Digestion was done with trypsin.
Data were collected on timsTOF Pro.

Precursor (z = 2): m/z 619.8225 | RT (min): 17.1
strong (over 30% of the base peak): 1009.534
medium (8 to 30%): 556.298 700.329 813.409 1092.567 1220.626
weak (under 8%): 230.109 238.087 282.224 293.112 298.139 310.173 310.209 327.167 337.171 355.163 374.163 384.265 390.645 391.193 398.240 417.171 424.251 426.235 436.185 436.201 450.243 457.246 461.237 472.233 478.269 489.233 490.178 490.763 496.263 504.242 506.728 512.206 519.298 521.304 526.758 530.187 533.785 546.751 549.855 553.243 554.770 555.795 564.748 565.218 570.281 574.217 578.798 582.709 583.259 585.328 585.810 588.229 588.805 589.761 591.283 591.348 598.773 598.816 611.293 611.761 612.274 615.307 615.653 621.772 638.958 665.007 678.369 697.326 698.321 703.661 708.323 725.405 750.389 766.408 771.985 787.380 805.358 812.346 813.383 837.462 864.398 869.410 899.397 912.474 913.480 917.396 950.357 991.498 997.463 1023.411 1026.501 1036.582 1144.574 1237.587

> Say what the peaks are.
1009.53  y(8)
1092.57  y(9)-18
813.41  y(6)
700.33  y(5)
913.48  y(7)+i
457.25  y(3)
912.47  y(7)
426.24  b(5)
496.26  y(8)-18^2
398.24  a(5)
230.11  b(3)
327.17  b(4)
310.17  y(2)
310.21  int PVI
555.80  y(9)^2
521.30  b(6)-18
504.24  int INEF

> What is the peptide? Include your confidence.
- AGTPVINEFYK (prob. 99%)